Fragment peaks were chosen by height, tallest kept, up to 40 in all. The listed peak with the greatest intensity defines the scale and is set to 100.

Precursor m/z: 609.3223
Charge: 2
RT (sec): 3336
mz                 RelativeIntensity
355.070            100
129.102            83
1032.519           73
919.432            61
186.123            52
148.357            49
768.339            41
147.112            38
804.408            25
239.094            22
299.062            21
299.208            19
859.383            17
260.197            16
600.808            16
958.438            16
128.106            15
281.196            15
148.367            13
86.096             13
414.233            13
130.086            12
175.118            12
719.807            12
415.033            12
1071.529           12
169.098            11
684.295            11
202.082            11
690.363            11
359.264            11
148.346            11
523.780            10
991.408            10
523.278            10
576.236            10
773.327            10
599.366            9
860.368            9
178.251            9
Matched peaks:
| m/z | ion |
|---|---|
| 147.112 | y1 +K |
| 260.197 | y2 +I |
| 359.264 | y3 +V |
| 690.363 | y6 +TDD |
| 804.408 | y7 +N |
| 919.432 | y8 +D |
| 1032.519 | y9 +L |
| 186.123 | b2 +GK |
| 299.208 | b3 +L |
| 414.233 | b4 +D |
| 859.383 | b8 |
| 958.438 | b9 +V |
| 1071.529 | b10 +I |
| 129.102 | y1-H2O |
| 130.086 | y1-NH3 |
| 169.098 | b2-NH3 |
| 281.196 | b3-H2O |
| 600.808 | precursor-NH3++ |
| 86.096 | immonium L/I |
Top candidate: GKLDNTDDVIK [near certain, 99%]
Monoisotopic mass: 1216.6299 Da; Precursor mass error: +0.1 ppm; Share of listed intensity explained: 56%; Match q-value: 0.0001; Neutral mass: 1216.630 Da; Order not fixed by the main ion series: G1-K2, T6-D8

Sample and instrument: Sample conditions: organism: Saccharomyces cerevisiae. enzyme=trypsin. Fragmentation was carried out by HCD.